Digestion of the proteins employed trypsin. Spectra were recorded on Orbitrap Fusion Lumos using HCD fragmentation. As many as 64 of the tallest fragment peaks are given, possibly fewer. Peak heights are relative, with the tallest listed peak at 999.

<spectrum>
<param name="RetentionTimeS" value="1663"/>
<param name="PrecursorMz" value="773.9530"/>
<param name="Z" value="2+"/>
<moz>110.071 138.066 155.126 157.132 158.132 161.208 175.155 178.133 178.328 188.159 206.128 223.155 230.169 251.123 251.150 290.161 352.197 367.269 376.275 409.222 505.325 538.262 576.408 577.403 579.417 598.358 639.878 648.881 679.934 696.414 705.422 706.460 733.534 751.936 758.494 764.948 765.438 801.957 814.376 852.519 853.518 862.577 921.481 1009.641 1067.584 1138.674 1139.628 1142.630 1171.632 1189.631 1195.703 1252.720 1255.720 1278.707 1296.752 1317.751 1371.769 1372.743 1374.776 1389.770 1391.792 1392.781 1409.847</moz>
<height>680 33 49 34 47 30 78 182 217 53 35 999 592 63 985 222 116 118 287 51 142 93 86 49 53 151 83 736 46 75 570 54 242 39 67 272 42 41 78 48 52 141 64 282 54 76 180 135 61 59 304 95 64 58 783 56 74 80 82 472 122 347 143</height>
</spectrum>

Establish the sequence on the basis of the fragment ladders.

Converting the precursor at m/z 773.9530 (2+) to neutral mass gives 1545.891 Da.

y ladder as read from the C-terminus, with water plus a proton (19.018) as the base:
y1 376.275: +357.257 = K(+229.16)
y2 733.534: +357.259 = K(+229.16)
y3 862.577: +129.043 = E
y4 1009.641: +147.064 = F
y5 1138.674: +129.033 = E
y6 1195.703: +57.029 = G
y7 1296.752: +101.049 = T
y8 1409.847: +113.095 = L/I
Beyond the last y ion, up to the whole peptide (MH+): 137.05 = H

The b series is read from the N-terminus and starts from a proton (1.007):
b2 251.150: +250.143 = a gap that may be H + L/I (this step gives no order)
b3 352.197: +101.047 = T
b4 409.222: +57.025 = G
b5 538.262: +129.040 = E
b7 814.376: +276.114 = a gap that may be E + F (this step gives no order)
b8 1171.632: +357.256 = K(+229.16)
From the last b ion to the whole peptide (MH+, less water): 357.26 = K(+229.16)

The assignment is HLTGEFEK[TMT6plex]K[TMT6plex], and calculation gives its mass as 1545.892 Da. The masses do not tell L from I, so that choice is not read from the ladders.

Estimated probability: 0.99
Matched peaks: 110.071 H immonium; 223.155 a2; 230.169 tag ion; 251.150 b2; 352.197 b3; 376.275 y1; 409.222 b4; 505.325 y4++; 538.262 b5; 598.358 y6++; 639.878 y7-H2O++; 648.881 y7++; 696.414 y8-H2O++; 705.422 y8++; 733.534 y2; 764.948 precursor-H2O++; 765.438 precursor-NH3++; 814.376 b7; 862.577 y3; 1009.641 y4; 1138.674 y5; 1171.632 b8; 1195.703 y6; 1296.752 y7; 1409.847 y8